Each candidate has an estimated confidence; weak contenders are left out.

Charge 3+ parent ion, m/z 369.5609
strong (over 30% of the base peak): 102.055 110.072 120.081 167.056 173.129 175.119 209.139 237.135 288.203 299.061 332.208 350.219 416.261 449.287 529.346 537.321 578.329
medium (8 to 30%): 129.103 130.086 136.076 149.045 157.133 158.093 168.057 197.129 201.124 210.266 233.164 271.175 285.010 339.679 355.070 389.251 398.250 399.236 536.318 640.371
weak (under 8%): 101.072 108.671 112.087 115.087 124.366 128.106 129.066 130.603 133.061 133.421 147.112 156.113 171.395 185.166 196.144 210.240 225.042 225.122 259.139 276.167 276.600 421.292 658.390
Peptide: HVLVEIQIR - confident
PTMs: none
Elemental formula: C50H87N15O13
Monoisotopic mass: 1105.6608 Da
Bond coverage: 7 of 8
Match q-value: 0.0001
Neutral mass: 1105.661 Da
Order taken from the database: H1-V2
Labelled peaks:
- imm(Q), 101.072
- imm(E), 102.055
- imm(H), 110.072
- imm(R-NH3), 112.087
- y1-NH3+, 158.093
- y1+, 175.119
- a2+, 209.139
- b2+, 237.135
- y2-NH3+, 271.175
- y2+, 288.203
- b3-H2O+, 332.208
- b3+, 350.219
- y3-H2O+, 398.250
- y3-NH3+, 399.236
- y3+, 416.261
- a4+, 421.292
- b4+, 449.287
- y4+, 529.346
- b5+, 578.329
- y5+, 658.390

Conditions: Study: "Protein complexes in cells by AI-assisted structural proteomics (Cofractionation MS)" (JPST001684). Species of origin: Bacillus subtilis subsp. subtilis str. 168. Recorded for this sample: strain: 168. The protein sample was treated with trypsin for digestion. Measurements were performed with Q Exactive as the instrument.